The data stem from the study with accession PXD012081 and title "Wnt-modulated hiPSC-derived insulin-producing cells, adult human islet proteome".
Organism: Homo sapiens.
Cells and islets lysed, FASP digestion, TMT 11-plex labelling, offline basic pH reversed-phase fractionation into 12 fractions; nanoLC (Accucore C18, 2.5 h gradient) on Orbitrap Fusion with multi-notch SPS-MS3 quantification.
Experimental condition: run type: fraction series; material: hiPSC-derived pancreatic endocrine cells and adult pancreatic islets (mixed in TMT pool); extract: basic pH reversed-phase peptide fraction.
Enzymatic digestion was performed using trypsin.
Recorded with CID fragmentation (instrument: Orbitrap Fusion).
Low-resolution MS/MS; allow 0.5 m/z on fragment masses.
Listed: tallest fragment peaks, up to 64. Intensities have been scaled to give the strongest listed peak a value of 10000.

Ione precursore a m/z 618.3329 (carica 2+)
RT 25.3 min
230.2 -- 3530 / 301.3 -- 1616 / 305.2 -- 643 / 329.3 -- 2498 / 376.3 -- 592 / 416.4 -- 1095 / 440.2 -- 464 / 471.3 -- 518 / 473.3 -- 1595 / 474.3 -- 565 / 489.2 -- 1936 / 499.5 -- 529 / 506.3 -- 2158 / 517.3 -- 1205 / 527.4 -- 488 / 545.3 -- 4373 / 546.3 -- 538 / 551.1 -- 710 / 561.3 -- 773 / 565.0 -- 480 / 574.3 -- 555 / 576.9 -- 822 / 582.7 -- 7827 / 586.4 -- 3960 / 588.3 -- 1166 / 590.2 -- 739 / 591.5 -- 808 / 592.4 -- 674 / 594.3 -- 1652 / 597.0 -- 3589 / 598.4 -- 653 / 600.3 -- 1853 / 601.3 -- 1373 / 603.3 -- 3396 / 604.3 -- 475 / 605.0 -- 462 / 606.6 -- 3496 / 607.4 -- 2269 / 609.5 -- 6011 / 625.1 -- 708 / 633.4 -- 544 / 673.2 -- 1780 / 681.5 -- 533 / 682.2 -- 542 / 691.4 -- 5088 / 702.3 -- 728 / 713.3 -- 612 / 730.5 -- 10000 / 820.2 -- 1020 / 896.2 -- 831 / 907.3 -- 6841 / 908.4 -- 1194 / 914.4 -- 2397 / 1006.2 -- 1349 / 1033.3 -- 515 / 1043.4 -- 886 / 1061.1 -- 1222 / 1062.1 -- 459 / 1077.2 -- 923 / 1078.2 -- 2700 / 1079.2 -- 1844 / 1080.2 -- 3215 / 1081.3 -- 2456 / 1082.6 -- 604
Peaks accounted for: 506.3: y4+, 691.4: y6+, 329.3: b1+, 416.4: b2+, 545.3: b3+, 730.5: b5+, 914.4: b7+, 305.2: y2-NH3+, 489.2: y4-NH3+, 527.4: b3-H2O+, 598.4: b4-H2O+, 713.3: b5-NH3+, 301.3: a1+, 517.3: a3+, 609.5: parent-H2O++, 546.3: b3+ M+1
Putative peptide: [+229.1629]-VSEANPSFR (0.99)
Elemental formula: C51[13C]4H87N14[15N]O17
Monoisotopic mass: 1234.6509 Da
Precursor mass error: +0.3 ppm
Intensity explained: 35%
Bonds covered: 5 of 8
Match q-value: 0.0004